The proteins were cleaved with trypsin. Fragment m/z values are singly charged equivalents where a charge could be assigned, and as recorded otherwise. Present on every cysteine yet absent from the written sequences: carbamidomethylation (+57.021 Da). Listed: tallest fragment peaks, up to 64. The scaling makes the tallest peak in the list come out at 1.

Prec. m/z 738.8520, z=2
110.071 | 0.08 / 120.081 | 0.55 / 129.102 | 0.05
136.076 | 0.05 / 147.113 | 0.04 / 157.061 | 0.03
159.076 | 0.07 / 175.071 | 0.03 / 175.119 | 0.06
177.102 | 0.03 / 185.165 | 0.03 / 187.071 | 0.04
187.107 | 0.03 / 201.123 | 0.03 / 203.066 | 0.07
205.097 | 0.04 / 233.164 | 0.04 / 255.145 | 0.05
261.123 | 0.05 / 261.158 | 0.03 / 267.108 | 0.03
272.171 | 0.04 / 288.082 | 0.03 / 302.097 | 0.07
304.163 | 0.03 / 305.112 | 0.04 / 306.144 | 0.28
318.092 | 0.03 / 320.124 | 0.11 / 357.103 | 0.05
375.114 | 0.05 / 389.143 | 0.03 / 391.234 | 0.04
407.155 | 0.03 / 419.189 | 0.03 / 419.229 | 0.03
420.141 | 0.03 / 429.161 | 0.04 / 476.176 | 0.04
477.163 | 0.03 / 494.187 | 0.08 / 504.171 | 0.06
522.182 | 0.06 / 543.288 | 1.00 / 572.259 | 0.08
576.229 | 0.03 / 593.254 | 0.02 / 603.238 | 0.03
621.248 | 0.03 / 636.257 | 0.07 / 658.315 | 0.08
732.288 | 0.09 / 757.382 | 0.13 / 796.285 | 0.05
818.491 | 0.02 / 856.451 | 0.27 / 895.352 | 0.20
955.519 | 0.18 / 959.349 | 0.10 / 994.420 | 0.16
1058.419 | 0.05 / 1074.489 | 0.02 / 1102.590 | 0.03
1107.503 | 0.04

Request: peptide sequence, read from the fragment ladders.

The precursor ion at m/z 738.8520 carries charge 2+, so its neutral mass is 1475.689 Da.

y series, read from the C-terminus, starting from water plus a proton (19.018):
y1 175.119: +156.101 = R
y2 272.171: +97.052 = P
y 543.288: +271.117 = perhaps D + R (order unknown)
y 658.315: +115.027 = D
y 757.382: +99.067 = V
y 856.451: +99.069 = V
y 955.519: +99.068 = V
y 1102.590: +147.071 = F
Delta (MH+ - last y): 374.11 = a gap that this step does not resolve

Take a proton (1.007) as the start and read the b series from the N-terminus:
b2 203.066: +202.059 = perhaps A + M, or D + S (order unknown)
b3 318.092: +115.026 = D
b4 375.114: +57.022 = G
b5 522.182: +147.068 = F
b6 621.248: +99.066 = V

Together the steps give <gap 202.059>DGFVVVD<gap 271.117>PR, with each open stretch written as its mass.

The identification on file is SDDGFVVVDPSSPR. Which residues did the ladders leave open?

202.059: SD, 202.059 by calculation
271.117: PSS, 271.117 by calculation
Total: 1475.689 Da calculated, 1475.689 Da from the precursor.

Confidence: confident
Interpreted peaks: 120.08 immonium F, 175.07 a2, 175.12 y1, 177.10 int. GF-CO, 203.07 b2, 205.10 int. GF, 255.15 y2-NH3, 272.17 y2, 288.08 int. DDG, 304.16 int. GFV, 318.09 b3, 320.12 int. DGF, 357.10 b4-H2O, 375.11 b4, 419.19 int. DGFV, 494.19 a5, 504.17 b5-H2O, 522.18 b5, 543.29 y5, 593.25 a6, 603.24 b6-H2O, 621.25 b6, 658.32 y6, 757.38 y7, 856.45 y8, 955.52 y9, 1102.59 y10